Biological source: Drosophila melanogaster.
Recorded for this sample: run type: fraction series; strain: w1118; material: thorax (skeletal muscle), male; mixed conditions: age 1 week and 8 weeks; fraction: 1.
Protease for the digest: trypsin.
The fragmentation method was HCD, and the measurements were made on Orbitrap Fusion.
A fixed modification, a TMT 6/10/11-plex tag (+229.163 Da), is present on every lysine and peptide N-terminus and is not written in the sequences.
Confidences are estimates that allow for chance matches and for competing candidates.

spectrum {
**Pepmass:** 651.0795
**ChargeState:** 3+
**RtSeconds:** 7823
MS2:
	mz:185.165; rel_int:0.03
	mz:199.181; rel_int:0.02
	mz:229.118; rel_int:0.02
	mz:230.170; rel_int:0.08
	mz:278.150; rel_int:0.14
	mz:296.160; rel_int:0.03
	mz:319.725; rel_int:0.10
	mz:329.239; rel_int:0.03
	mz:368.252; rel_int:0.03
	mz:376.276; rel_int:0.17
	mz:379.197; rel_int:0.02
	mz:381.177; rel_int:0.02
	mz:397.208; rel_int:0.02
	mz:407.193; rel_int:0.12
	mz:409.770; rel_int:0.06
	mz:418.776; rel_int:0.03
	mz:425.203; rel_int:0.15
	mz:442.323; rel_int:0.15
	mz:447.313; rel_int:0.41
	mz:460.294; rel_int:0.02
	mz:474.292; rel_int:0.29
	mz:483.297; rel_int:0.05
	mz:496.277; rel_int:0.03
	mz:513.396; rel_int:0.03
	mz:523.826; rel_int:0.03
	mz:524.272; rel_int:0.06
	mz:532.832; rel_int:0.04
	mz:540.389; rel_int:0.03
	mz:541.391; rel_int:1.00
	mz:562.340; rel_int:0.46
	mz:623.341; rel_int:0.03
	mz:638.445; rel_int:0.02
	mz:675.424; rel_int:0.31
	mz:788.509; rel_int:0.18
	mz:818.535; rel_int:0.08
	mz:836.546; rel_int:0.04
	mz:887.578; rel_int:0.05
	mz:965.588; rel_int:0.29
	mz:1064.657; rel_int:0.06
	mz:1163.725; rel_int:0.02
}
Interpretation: VLVPPTEVVILDAK
Reliability: high
Also possible: -
Chemical formula: C86[13C]8H161N17[15N]2O24 | Precursor error: -0.2 ppm | Explained intensity: 80% | Bonds covered: 12 of 13 | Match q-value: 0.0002
Peak annotations: 229.118 [int. EV], 230.170 [whole tag], 278.150 [int. PPT-H2O], 296.160 [int. PPT], 329.239 [b1], 376.276 [y1], 425.203 [int. PPTE], 442.323 [b2], 447.313 [y2], 513.396 [a3], 524.272 [int. PPTEV], 541.391 [b3], 562.340 [y3], 623.341 [int. PPTEVV], 638.445 [b4], 675.424 [y4], 788.509 [y5], 818.535 [b6-H2O], 836.546 [b6], 887.578 [y6], 965.588 [b7], 1064.657 [b8], 1163.725 [b9]